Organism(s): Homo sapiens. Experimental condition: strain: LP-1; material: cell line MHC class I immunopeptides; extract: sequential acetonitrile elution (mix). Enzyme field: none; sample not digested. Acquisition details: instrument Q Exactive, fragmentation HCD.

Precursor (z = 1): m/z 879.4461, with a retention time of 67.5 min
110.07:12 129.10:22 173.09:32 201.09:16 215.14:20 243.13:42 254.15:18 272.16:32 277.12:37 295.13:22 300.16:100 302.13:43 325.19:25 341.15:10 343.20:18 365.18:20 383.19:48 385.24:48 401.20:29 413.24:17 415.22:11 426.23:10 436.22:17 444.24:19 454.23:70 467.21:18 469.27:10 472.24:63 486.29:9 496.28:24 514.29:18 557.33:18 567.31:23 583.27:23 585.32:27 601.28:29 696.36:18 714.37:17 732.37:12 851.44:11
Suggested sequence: IEGLTAEF
Reliability: near certain
Alternative assignments: none
Molecular formula: C40H62N8O14
Calculated monoisotopic mass: 878.4385 Da
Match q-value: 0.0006
Measured neutral mass: 878.439 Da
Order not shown by the fragments: I1-E2
Interpreted peaks:
m/z 295.13: y2
m/z 467.21: y4
m/z 243.13: b2
m/z 300.16: b3
m/z 413.24: b4
m/z 514.29: b5
m/z 585.32: b6
m/z 714.37: b7
m/z 277.12: y2-H2O
m/z 496.28: b5-H2O
m/z 567.31: b6-H2O
m/z 696.36: b7-H2O
m/z 215.14: a2
m/z 272.16: a3
m/z 385.24: a4
m/z 486.29: a5
m/z 557.33: a6
m/z 302.13: int TAE
m/z 343.20: int GLTA
m/z 401.20: int EGLT
m/z 415.22: int LTAE